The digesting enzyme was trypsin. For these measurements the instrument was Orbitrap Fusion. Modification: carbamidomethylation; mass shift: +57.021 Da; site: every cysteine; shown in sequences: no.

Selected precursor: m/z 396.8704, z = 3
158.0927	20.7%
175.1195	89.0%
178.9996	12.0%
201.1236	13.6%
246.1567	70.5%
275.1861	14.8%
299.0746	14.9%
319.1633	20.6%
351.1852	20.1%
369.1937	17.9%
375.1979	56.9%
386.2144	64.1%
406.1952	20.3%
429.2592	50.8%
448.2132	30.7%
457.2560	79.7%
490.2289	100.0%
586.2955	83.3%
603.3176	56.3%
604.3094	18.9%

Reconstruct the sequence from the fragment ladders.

The uncharged mass of the precursor at m/z 396.8704 (3+) is 1187.589 Da.

y ions: C-terminus first, starting mass water plus a proton (19.018):
y1 175.1195: +156.1017 = R
y2 246.1567: +71.0372 = A
y3 375.1979: +129.0412 = E
y4 490.2289: +115.0310 = D
y5 603.3176: +113.0887 = L/I
Going from the last y ion to the whole peptide (MH+): 585.28 = residues not identified by this step

b ladder, read from the N-terminal end, beginning with a proton (1.007):
b ion 386.2144: +385.2071 = residues not identified by this step
b ion 457.2560: +71.0416 = A
b ion 586.2955: +129.0395 = E

Reading, N- to C-terminus: {385.2071}AELDEAR (unresolved stretches are given as masses). Any L could be I.

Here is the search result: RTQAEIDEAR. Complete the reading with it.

385.2071 Da is RTQ, whose residues add up to 385.207.
Its calculated mass is 1187.589 Da, and the precursor gives 1187.589.

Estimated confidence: near certain, 99%
Assigned peaks:
- 175.1195: y1
- 246.1567: y2
- 375.1979: y3
- 490.2289: y4
- 603.3176: y5
- 386.2144: b3
- 457.2560: b4
- 586.2955: b5
- 158.0927: y1-NH3
- 369.1937: b3-NH3
- 429.2592: a4